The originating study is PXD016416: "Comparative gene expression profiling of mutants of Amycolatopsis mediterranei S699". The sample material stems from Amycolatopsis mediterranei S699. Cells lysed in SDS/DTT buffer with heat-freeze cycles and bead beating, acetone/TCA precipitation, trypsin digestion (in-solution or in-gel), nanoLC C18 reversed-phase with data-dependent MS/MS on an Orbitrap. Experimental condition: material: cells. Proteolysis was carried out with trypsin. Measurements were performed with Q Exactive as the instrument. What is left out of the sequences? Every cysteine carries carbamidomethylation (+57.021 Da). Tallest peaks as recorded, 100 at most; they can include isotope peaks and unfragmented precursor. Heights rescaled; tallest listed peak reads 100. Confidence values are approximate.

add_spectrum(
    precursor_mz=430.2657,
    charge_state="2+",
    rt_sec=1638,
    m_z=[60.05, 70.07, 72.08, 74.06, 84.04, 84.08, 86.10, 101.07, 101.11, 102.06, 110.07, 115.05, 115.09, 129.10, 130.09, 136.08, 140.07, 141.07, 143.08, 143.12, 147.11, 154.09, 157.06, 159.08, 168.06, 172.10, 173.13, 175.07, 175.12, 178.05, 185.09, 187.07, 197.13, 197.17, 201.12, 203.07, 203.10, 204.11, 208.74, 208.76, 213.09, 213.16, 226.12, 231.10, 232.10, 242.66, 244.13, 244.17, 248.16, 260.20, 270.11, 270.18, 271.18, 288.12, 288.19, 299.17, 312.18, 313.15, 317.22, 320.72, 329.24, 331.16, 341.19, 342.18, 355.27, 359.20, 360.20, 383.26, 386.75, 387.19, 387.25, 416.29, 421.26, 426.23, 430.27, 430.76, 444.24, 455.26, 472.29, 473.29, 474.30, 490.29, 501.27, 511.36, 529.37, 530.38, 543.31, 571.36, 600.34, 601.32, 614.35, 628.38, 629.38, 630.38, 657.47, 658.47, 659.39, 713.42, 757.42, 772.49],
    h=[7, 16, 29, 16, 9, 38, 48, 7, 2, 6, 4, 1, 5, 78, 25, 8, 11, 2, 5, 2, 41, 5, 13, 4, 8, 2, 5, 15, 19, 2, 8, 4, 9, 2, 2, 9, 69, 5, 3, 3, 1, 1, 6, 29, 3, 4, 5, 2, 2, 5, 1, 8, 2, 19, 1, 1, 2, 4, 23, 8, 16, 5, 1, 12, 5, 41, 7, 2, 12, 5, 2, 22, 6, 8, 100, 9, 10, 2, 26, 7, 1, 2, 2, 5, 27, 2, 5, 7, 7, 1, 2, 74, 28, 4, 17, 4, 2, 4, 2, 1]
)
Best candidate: SDKLVGLK - 0.99
Theoretical neutral mass: 858.5175 Da; Error: -0.7 ppm; Backbone bonds with an ion: 7 of 7; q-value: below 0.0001; Organism: Amycolatopsis mediterranei
Ion assignments: 60.05 is a1 | 72.08 is Imm-V | 84.08 is Imm-K-NH3 | 86.10 is Imm-L/I | 101.11 is Imm-K | 129.10 is y1-H2O | 130.09 is y1-NH3 | 147.11 is y1 | 175.07 is a2 | 203.07 is b2 | 260.20 is y2 | 270.18 is LVG internal | 313.15 is b3-H2O | 317.22 is y3 | 320.72 is y6-NH3++ | 329.24 is y6++ | 331.16 is b3 | 383.26 is LVGL internal | 386.75 is y7++ | 416.29 is y4 | 421.26 is p-H2O++ | 426.23 is b4-H2O | 444.24 is b4 | 529.37 is y5 | 530.38 is y5 iso1 | 543.31 is b5 | 600.34 is b6 | 657.47 is y6 | 658.47 is y6 iso1 | 713.42 is b7 | 772.49 is y7
Likely co-fragmented peptide: TEGVIPSR, 2+, precursor 429.74. Ions: 175.12 is y1 | 231.10 is b2 | 288.12 is b3 | 359.20 is y3 | 387.19 is b4 | 472.29 is y4 | 571.36 is y5 | 628.38 is y6 | 757.42 is y7